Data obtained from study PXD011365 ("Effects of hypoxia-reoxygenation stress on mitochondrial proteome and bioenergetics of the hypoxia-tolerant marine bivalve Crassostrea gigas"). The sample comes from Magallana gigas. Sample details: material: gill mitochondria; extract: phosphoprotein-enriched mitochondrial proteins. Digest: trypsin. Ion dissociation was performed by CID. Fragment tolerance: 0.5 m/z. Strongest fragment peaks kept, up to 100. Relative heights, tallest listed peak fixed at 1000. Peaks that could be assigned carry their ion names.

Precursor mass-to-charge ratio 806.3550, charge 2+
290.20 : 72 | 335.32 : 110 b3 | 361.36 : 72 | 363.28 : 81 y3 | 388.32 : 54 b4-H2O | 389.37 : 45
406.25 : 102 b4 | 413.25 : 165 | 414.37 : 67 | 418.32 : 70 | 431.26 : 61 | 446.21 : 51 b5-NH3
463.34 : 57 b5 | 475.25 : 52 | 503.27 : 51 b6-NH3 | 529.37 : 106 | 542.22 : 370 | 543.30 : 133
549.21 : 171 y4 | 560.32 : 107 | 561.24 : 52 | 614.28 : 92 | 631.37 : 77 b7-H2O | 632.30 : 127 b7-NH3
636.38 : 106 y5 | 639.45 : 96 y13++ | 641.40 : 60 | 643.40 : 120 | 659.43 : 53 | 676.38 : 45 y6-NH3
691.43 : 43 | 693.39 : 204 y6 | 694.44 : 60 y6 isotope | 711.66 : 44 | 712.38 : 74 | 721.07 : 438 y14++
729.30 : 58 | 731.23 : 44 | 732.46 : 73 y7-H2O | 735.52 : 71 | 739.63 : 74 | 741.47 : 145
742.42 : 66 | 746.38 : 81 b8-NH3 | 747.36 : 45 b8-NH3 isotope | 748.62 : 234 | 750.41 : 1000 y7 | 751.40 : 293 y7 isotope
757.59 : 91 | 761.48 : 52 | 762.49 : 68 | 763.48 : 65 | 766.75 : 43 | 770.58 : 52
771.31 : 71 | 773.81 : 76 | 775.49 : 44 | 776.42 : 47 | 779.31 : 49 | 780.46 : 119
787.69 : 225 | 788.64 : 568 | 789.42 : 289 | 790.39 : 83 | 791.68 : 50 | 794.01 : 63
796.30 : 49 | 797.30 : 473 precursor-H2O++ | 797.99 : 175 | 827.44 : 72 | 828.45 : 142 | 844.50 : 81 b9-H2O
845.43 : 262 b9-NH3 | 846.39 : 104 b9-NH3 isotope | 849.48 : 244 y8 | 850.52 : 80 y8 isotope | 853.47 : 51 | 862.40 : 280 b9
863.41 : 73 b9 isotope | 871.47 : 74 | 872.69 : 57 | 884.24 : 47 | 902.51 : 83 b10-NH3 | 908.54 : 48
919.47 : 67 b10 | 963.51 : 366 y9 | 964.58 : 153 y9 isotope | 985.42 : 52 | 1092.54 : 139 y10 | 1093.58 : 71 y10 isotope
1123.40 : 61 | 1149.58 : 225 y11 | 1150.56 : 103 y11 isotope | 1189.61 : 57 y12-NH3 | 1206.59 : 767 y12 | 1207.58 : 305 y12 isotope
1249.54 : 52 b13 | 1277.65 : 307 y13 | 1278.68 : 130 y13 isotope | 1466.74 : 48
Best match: GNYAGGENVGGSWTDK
How sure: very strong
Other candidates: nothing close
PTMs: none
Bonds covered: 12 of 15
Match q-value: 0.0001
Neutral mass: 1610.695 Da